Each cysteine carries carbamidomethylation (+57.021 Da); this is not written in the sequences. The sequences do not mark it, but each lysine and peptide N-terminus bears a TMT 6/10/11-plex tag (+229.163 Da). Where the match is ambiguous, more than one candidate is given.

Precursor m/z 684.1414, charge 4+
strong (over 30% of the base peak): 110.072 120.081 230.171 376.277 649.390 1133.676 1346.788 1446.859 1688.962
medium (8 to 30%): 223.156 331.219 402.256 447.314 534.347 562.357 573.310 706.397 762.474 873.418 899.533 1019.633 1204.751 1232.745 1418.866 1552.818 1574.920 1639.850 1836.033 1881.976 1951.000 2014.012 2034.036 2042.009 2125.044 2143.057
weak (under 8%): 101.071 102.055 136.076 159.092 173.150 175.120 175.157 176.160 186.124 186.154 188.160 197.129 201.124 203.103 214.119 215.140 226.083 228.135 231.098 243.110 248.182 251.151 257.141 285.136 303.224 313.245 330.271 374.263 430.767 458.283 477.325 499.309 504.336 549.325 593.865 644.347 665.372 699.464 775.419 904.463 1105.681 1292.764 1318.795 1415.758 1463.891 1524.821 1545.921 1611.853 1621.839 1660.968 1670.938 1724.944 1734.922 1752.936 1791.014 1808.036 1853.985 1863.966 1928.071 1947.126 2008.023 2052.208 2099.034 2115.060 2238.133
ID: TAPYKNVNVQNFHISWK (99%)
Mods: only the fixed ones; Calculated mass: 2732.5371 Da; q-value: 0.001; Protein match: Alpha-actinin-4 (ACTN4, O43707); Residues: 177-193; Species: Homo sapiens; Order taken from the database: Y4-K5, V9-F12
Matched peaks: 376.277 = y1, 562.357 = y2, 649.390 = y3, 762.474 = y4, 899.533 = y5, 331.219 = b1, 402.256 = b2, 499.309 = b3, 1019.633 = b5, 1133.676 = b6, 1232.745 = b7, 1346.788 = b8, 1670.938 = b11-NH3, 303.224 = a1, 374.263 = a2, 1105.681 = a6, 1204.751 = a7, 1318.795 = a8, 186.124 = internal NV-CO, 201.124 = internal IS, 214.119 = internal NV, 223.156 = internal HI-CO, 228.135 = internal VQ, 243.110 = internal QN, 251.151 = internal HI, 257.141 = internal FH-CO, 285.136 = internal FH, 101.071 = imm Q, 110.072 = imm H, 120.081 = imm F, 136.076 = imm Y, 159.092 = imm W, 230.171 = whole tag

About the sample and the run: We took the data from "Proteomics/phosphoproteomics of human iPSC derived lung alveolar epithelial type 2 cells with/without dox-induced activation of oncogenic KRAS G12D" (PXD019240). The sample under study is from Homo sapiens. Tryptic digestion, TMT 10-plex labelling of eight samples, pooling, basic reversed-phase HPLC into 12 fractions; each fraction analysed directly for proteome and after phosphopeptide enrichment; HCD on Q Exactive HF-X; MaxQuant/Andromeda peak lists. The sample: strain: iPSC line with NKX2-1 GFP and SFTPC tdTomato reporters; material: iPSC-derived alveolar epithelial type 2 cells; genotype: doxycycline-inducible KRAS G12D in AAVS1; extract: whole proteome; tmt mix: doxycycline vs vehicle. The protease used was trypsin. Analysis was carried out on Q Exactive HF-X. Fragment m/z values are singly charged equivalents where a charge could be assigned, and as recorded otherwise.